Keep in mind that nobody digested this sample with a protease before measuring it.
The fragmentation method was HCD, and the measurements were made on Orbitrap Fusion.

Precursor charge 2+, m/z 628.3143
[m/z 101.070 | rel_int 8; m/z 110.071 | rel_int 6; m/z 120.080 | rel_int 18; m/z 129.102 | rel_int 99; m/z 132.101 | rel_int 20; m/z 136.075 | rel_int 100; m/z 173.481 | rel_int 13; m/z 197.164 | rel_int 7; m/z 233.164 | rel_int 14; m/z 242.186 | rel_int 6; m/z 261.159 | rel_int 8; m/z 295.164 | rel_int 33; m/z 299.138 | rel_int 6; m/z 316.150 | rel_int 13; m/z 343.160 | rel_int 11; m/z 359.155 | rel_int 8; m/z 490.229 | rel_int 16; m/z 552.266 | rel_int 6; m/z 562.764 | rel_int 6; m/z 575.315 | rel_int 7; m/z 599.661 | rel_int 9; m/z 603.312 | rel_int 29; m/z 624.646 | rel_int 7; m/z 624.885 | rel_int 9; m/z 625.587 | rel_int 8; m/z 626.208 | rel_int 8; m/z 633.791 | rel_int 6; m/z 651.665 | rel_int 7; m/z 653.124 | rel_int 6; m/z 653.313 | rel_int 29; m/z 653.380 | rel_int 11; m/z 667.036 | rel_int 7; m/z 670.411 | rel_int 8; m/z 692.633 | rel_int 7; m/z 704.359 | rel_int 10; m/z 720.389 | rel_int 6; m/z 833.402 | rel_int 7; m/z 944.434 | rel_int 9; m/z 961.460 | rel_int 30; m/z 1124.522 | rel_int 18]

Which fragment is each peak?
101.07: Q immonium, 120.08: F immonium, 132.10: y1, 136.08: Y immonium, 233.16: a2, 261.16: b2, 295.16: y2, 343.16: internal LND, 359.16: internal TEQ, 490.23: b4, 552.27: y4, 575.32: a5, 603.31: b5, 653.31: y5, 704.36: b6, 833.40: b7, 944.43: b8-NH3, 961.46: b8, 1124.52: b9

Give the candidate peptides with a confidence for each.
FLNDITEQYL
Certainty: 99%
Other possibilities: none found

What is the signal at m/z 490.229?
The m/z 490.229 peak is b4, meaning the first 4 residues (FLND), charge 1+.

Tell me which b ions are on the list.
b2, b4, b5, b6, b7, b8 and b9.